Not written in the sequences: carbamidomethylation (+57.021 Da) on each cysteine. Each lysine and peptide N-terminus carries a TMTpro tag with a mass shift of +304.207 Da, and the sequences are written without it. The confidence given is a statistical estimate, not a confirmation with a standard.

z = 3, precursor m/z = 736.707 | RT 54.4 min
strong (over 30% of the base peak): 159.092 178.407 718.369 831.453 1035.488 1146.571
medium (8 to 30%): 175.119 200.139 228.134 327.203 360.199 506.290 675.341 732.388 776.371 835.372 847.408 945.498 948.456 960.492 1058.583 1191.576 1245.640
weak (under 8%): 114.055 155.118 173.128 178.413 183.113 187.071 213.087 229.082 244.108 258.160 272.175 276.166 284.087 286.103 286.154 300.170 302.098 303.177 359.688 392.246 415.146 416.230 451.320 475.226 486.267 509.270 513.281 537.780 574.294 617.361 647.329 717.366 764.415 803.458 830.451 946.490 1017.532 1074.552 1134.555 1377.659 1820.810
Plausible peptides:
* SNPDLWGVSLCTVDGQR, 99%
Mods: only the fixed ones
Calculated mass: 2207.0966 Da
Matched intensity: 44%
Cleavages seen: 15 of 16
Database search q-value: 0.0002
Source protein: Glutaminase liver isoform, mitochondrial (GLS2, Q9UI32)
Stretches of unproven order: P3-D4
Labelled peaks: 831.453 [b5], 718.369 [b4], 159.092 [imm W], 1035.488 [y9], 360.199 [y3], 506.290 [b2], 1191.576 [y11], 835.372 [y7], 948.456 [y8], 175.119 [y1], 675.341 [y6], 1074.552 [b7], 475.226 [y4], 1134.555 [y10], 213.087 [int PD], 574.294 [y5], 1377.659 [y12], 244.108 [int WG], 1017.532 [b6], 286.154 [y2-NH3], 392.246 [b1], 803.458 [a5], 272.175 [int LW-CO], 303.177 [y2], 300.170 [int LW]

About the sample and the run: Sample: Homo sapiens. The proteins had been digested by trypsin. Instrument: Orbitrap Fusion Lumos; fragmentation: HCD.